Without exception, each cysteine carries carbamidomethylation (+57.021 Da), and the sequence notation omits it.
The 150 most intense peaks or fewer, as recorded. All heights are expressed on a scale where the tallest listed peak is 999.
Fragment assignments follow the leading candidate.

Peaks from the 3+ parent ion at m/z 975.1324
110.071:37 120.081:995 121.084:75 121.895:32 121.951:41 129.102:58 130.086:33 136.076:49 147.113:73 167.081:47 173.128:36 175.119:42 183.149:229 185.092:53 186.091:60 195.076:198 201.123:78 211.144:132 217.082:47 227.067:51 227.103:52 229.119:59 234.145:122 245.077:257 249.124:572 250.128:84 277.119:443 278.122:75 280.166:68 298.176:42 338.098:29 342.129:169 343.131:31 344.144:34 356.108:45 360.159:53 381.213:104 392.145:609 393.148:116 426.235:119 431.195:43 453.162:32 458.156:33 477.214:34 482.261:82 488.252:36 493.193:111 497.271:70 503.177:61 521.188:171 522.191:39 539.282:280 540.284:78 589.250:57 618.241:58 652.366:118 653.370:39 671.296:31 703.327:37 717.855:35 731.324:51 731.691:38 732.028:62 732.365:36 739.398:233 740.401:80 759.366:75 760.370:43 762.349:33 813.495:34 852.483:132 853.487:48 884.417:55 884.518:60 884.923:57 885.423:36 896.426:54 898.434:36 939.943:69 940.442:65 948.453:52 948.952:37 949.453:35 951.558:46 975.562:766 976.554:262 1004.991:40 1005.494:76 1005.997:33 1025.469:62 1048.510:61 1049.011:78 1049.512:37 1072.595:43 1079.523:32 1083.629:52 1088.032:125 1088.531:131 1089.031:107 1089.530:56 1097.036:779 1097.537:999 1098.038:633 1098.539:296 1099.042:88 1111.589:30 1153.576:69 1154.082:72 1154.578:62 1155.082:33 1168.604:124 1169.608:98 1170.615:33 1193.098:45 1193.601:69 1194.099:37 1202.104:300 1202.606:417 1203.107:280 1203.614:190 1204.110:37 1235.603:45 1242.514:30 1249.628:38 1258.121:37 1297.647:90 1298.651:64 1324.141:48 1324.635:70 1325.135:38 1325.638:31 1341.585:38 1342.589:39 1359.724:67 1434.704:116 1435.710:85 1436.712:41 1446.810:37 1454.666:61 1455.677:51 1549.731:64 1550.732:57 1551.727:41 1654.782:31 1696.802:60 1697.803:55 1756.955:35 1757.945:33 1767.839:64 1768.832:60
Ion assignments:
y1	147.11
y2	234.15
y3	381.21
y4	482.26
y5	539.28
y6	652.37
y7	739.40
y8	852.48
y9	951.56
y10	1111.59
y11	1168.60
y12	1297.65
y13	1434.70
y13++	717.86
y14	1549.73
y15	1696.80
y16	1767.84
y16++	884.42
y17++	948.45
y18++	1004.99
y19++	1048.51
y20++	1097.04
y21++	1153.58
y22++	1202.10
y24++	1324.14
b2	277.12
b3	392.15
b4	521.19
b5	618.24
b6	731.32
y1-H2O	129.10
y1-NH3	130.09
y17-NH3++	939.94
y20-H2O++	1088.03
y22-H2O++	1193.10
y23-NH3++	1258.12
b4-H2O	503.18
a2	249.12
a4	493.19
a6	703.33
internal PS-H2O	167.08
internal SL-CO	173.13
internal PL-CO	183.15
internal PS	185.09
internal SL	201.12
internal PL	211.14
internal ED-CO	217.08
internal ED-H2O	227.07
internal EP	227.10
internal ED	245.08
internal LPS-H2O	280.17
internal LPS	298.18
internal DEP	342.13
internal PSLQ	426.24
internal PSLQA	497.27
H immonium	110.07
F immonium	120.08
F immonium 13C	121.08
a2 13C	250.13
b2 13C	278.12
internal DEP 13C	343.13
b3 13C	393.15
b4 13C	522.19
y5 13C	540.28
y6 13C	653.37
y7 13C	740.40
y8 13C	853.49
y16++ 13C	884.92
y16++ 13C2	885.42
y17-NH3++ 13C	940.44
y17++ 13C	948.95
y17++ 13C2	949.45
y18++ 13C	1005.49
y18++ 13C2	1006.00
y19++ 13C	1049.01
y19++ 13C2	1049.51
y20-H2O++ 13C	1088.53
y20-H2O++ 13C2	1089.03
y20-H2O++ 13C3	1089.53
y20++ 13C	1097.54
y20++ 13C2	1098.04
y20++ 13C3	1098.54
y21++ 13C	1154.08
y21++ 13C2	1154.58
y21++ 13C3	1155.08
y11 13C	1169.61
y11 13C2	1170.62
y22-H2O++ 13C	1193.60
y22-H2O++ 13C2	1194.10
y22++ 13C	1202.61
y22++ 13C2	1203.11
y22++ 13C3	1203.61
y12 13C	1298.65
y24++ 13C	1324.64
y24++ 13C2	1325.14
y24++ 13C3	1325.64
y13 13C	1435.71
y13 13C2	1436.71
y14 13C	1550.73
y14 13C2	1551.73
y15 13C	1697.80
y16 13C	1768.83
Match: FEDEPLPSLQAFDHEGCVLSLGTFSK, confident
Modifications: only the fixed ones
Monoisotopic mass: 2922.3746 Da
Bond coverage: 24 of 25
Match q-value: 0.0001
From protein: Aminotransferase class I/II-fold pyridoxal phosphate-dependent enzyme (GQ588_08270, A0A857DJT4)
Location: 212-237
Residues whose order the peaks leave open: F1-E2

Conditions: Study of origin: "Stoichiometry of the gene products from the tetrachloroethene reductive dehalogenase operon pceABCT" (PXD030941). This sample is of Dehalobacter restrictus origin. The digest was prepared with trypsin. For these measurements the instrument was Orbitrap Exploris 480 and fragmentation was done by HCD.